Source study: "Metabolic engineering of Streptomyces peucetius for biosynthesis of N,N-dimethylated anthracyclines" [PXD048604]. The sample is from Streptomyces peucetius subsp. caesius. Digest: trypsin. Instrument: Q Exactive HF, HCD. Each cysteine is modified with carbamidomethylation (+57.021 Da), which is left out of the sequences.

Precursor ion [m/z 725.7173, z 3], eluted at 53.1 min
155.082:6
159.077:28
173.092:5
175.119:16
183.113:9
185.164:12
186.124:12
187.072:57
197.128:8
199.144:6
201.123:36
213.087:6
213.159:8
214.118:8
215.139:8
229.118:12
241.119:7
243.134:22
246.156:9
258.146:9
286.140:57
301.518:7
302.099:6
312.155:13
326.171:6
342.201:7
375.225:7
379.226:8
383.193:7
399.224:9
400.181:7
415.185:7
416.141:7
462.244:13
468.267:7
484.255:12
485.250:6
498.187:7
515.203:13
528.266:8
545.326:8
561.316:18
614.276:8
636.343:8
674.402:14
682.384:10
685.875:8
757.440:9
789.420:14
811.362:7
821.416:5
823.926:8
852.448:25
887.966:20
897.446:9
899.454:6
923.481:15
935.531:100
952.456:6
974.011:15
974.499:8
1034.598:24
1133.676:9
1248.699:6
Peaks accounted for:
175.119 → y1
757.440 → y7
379.226 → y7(2+)
636.343 → y13(2+)
685.875 → y14(2+)
823.926 → y16(2+)
852.448 → y17(2+)
887.966 → y18(2+)
923.481 → y19(2+)
974.011 → y20(2+)
229.118 → b2
342.201 → y6-NH3(2+)
312.155 → b3-H2O
383.193 → b4-H2O
201.123 → a2
399.224 → internal EVVA
Plausible peptides:
- DLTAAGFEVVATAGDGAQAVRR (0.90)
Mods: none
Chemical formula: C92H151N29O32
Theoretical neutral mass: 2174.1080 Da
Precursor error: +10.1 ppm
Share of listed intensity explained: 25%
Backbone bonds with an ion: 9 of 21
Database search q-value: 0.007
Neutral mass: 2174.130 Da
Order taken from the database: D1-L2, F7-E8, V10-D15, G16-R21